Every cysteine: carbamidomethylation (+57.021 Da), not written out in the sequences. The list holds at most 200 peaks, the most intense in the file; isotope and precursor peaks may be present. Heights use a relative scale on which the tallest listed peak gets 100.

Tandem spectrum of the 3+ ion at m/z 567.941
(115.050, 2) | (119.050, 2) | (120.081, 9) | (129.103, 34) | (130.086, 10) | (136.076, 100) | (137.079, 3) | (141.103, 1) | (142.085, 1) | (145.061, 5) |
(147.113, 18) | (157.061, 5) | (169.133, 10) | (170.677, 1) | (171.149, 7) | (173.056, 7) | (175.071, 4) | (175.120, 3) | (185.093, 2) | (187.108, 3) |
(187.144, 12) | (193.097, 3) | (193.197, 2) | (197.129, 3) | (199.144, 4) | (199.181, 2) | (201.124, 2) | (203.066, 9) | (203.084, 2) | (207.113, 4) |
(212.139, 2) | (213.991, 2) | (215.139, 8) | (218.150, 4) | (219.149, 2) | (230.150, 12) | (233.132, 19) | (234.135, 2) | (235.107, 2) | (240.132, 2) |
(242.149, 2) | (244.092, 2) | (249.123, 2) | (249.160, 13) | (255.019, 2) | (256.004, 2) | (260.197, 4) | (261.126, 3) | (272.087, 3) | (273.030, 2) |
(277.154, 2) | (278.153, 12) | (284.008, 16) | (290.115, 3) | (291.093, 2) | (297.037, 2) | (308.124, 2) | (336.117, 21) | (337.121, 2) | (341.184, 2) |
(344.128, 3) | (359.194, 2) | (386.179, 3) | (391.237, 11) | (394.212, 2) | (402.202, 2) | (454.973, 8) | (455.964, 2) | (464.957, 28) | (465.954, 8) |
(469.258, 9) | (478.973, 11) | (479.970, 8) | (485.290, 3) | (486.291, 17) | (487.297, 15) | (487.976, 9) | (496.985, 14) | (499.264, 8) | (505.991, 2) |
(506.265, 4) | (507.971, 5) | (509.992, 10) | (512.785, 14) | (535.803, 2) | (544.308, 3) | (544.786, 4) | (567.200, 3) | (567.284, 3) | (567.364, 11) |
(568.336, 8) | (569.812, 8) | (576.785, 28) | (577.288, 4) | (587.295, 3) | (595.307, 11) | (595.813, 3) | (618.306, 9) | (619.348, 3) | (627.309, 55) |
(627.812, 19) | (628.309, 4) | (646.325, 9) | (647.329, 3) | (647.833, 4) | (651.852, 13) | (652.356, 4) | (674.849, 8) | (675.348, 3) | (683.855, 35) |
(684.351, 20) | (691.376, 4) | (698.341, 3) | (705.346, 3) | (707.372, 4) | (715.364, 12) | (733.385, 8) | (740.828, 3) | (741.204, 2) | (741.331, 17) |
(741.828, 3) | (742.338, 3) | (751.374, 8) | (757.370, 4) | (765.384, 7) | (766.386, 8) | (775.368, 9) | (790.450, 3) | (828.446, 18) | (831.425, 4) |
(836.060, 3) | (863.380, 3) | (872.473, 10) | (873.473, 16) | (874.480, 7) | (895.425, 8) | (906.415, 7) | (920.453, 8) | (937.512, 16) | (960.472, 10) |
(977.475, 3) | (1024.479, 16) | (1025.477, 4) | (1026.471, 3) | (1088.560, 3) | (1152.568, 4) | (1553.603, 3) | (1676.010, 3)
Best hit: DGYITKEEM[Oxidation]LDIMK
Confidence: very high
Modified residues: oxidation on M9 | Formula: C73H120N16O26S2 | Theoretical neutral mass: 1700.8001 Da | Bond coverage: 12 of 13 | Protein match: Kv channel-interacting protein 4 (KCNIP4, Q6PIL6) | Taxon: Homo sapiens
Assignments: 147.113 is y1, 278.153 is y2, 391.237 is y3, 506.265 is y4, 619.348 is y5, 766.386 is y6, 895.425 is y7, 1024.479 is y8, 1152.568 is y9, 576.785 is y9++, 627.309 is y10++, 683.855 is y11++, 765.384 is y12++, 173.056 is b2, 336.117 is b3, 129.103 is y1-H2O, 130.086 is y1-NH3, 261.126 is y2-NH3, 831.425 is y7-CH4SO, 960.472 is y8-CH4SO, 1088.560 is y9-CH4SO, 544.786 is y9-CH4SO++, 595.307 is y10-CH4SO++, 618.306 is y10-H2O++, 651.852 is y11-CH4SO++, 674.849 is y11-H2O++, 733.385 is y12-CH4SO++, 145.061 is a2, 308.124 is a3, 341.184 is TKE-H2O internal, 359.194 is TKE internal, 136.076 is Y immonium, 137.079 is Y immonium iso1, 337.121 is b3 iso1, 577.288 is y9++ iso1, 595.813 is y10-CH4SO++ iso1, 627.812 is y10++ iso1, 628.309 is y10++ iso2, 652.356 is y11-CH4SO++ iso1, 675.348 is y11-H2O++ iso1, 684.351 is y11++ iso1, 1025.477 is y8 iso1

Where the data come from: Sample organism: Homo sapiens. The protease used was trypsin. Precursors were fragmented using HCD.